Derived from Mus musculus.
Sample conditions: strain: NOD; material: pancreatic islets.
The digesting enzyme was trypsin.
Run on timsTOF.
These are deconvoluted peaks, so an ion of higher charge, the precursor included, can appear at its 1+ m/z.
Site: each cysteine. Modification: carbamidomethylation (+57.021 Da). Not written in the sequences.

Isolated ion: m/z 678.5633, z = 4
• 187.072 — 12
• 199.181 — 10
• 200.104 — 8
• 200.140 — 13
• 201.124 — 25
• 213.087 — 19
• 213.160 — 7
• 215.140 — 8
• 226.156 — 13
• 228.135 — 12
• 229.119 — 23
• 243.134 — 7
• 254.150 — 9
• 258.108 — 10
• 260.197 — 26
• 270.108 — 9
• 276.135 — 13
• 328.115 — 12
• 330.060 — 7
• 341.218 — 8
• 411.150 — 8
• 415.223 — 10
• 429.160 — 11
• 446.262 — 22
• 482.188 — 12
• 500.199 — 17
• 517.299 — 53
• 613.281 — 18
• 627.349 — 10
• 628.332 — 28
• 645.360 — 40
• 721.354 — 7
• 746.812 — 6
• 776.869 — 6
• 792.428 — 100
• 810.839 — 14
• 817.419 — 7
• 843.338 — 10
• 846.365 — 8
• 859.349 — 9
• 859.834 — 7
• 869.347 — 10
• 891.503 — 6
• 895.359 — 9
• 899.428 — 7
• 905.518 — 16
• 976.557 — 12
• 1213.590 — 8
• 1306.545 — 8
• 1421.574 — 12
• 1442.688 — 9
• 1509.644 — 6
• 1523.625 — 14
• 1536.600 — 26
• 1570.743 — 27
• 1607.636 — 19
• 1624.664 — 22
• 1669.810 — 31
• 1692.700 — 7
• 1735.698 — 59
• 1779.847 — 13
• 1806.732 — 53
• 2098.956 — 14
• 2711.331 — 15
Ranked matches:
1. DPDTAIDDAQVELDAQALFQAGELK + a calcium ion in place of two protons (+37.947 Da) (site open) (90%)
From protein: Annexin A5 (Anxa5, P48036)
Location: 160-184
Protein's organism: Mus musculus
Assigned peaks:
187.072: internal DA
200.104: internal AQ
200.140: internal QV-CO
201.124: internal ID-CO
213.087: b2
215.140: internal EL-CO
228.135: internal QV
229.119: internal ID
243.134: internal EL
258.108: internal AGE
260.197: y2
276.135: internal FQ
328.115: b3
411.150: b4-H2O
429.160: b4
446.262: y4
482.188: b5-H2O
500.199: b5
517.299: y5
613.281: b6
627.349: y6-H2O
628.332: y6-NH3
645.360: y6
721.354: y13^2+
776.869: y14-H2O^2+
792.428: y7
843.338: b8
899.428: y16^2+
905.518: y8
976.557: y9
1536.600: b14
1570.743: y14
1607.636: b15
1669.810: y15
1735.698: b16
1779.847: y16-H2O
1806.732: b17
2098.956: y19